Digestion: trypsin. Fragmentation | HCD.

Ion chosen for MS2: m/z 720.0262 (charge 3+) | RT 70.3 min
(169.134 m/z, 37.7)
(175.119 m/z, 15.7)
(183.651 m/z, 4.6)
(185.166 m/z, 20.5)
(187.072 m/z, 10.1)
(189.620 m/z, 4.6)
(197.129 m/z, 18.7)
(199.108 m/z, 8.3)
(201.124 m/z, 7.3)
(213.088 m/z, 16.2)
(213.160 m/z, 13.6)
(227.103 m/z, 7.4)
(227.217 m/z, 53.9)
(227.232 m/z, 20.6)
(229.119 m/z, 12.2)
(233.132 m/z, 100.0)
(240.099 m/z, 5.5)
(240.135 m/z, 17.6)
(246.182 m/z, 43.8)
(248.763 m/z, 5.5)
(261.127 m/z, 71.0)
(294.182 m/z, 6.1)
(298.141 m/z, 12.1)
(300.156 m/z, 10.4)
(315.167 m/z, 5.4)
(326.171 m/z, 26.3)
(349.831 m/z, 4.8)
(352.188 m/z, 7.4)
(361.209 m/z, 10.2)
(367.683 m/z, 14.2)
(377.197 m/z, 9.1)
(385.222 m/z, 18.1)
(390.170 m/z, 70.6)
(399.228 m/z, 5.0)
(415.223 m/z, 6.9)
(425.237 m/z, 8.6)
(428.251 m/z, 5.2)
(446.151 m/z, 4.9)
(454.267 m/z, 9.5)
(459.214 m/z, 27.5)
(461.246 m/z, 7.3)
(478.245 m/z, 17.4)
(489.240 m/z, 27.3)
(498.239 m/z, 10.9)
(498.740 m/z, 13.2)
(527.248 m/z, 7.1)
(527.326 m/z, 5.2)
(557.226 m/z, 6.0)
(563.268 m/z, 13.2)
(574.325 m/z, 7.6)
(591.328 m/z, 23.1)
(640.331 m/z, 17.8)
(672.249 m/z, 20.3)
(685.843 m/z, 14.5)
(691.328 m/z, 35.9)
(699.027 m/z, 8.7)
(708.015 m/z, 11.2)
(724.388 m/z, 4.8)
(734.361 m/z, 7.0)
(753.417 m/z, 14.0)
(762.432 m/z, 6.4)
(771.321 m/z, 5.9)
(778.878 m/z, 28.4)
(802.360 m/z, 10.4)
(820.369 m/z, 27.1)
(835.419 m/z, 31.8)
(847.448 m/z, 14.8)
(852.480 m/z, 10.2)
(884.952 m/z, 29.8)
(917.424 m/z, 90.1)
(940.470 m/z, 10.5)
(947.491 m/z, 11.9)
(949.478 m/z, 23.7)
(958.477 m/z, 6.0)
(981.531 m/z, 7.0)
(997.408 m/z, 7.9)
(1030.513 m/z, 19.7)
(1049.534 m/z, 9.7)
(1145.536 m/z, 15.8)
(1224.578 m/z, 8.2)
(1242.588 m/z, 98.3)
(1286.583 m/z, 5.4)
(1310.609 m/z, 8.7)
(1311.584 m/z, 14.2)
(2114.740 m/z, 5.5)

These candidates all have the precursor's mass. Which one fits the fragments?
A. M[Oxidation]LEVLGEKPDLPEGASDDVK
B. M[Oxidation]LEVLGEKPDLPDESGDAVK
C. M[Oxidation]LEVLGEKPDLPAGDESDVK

Which one? A, M[Oxidation]LEVLGEKPDLPEGASDDVK.

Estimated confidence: 99%
Identified fragments: internal VL-CO at 185.166 | internal GE at 187.072 | b2-CH4SO at 197.129 | internal PE-CO at 199.108 | internal EV-CO at 201.124 | internal PD at 213.088 | internal VL at 213.160 | internal PE at 227.103 | internal EV at 229.119 | a2 at 233.132 | y2 at 246.182 | b2 at 261.127 | internal LGE at 300.156 | internal GEK at 315.167 | b3-CH4SO at 326.171 | y3 at 361.209 | b3 at 390.170 | internal EVLG at 399.228 | b4-CH4SO at 425.237 | internal LGEK at 428.251 | internal KPDL at 454.267 | y9 2+ at 459.214 | a4 at 461.246 | b4 at 489.240 | y5 at 563.268 | y13 2+ at 685.843 | y7 at 691.328 | b7-CH4SO at 724.388 | y15 2+ at 778.878 | y8-H2O at 802.360 | y8 at 820.369 | y16 2+ at 835.419 | b8-CH4SO at 852.480 | y17 2+ at 884.952 | y9 at 917.424 | y18-H2O 2+ at 940.470 | y18 2+ at 949.478 | y10 at 1030.513 | y11 at 1145.536 | y12-H2O at 1224.578 | y12 at 1242.588